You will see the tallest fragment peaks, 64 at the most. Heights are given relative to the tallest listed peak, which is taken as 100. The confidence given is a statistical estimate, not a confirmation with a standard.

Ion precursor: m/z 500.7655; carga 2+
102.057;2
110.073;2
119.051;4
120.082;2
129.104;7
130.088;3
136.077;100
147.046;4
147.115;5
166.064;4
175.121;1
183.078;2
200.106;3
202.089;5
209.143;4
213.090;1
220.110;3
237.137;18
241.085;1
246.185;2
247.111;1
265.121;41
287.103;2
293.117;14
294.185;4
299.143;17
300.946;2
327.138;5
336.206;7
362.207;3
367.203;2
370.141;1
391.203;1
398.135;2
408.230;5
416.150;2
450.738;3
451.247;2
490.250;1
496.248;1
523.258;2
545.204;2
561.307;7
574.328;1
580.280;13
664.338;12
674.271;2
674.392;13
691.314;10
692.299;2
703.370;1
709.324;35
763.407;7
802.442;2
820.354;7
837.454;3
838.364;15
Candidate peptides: {"YYIAQSQK": "99%"}
Mods: none
Monoisotopic mass: 999.5025 Da
Precursor error: +13.9 ppm
Share of listed intensity explained: 48%
Cleavages seen: 5 of 7
Observed mass: 999.516 Da
Ions assigned:
y1: 147.115
y3: 362.207
y5: 561.307
y6: 674.392
y7: 837.454
b2: 327.138
y1-H2O: 129.104
y1-NH3: 130.088
b6-NH3: 709.324
a2: 299.143
internal-AQ: 200.106
Imm-Y: 136.077
Probably co-isolated: VHVPAEGYK, 2+, precursor 500.28. Ions: b2 237.137, b3 336.206, y3 367.203, y4 496.248, y6 664.338, y7 763.407

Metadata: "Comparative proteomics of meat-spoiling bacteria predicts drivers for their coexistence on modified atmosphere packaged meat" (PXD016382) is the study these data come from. Sample conditions: material: bacterial cells; medium: meat simulation medium; time: exponential growth phase. The digesting enzyme was trypsin. Recorded with HCD fragmentation (instrument: Q Exactive HF-X).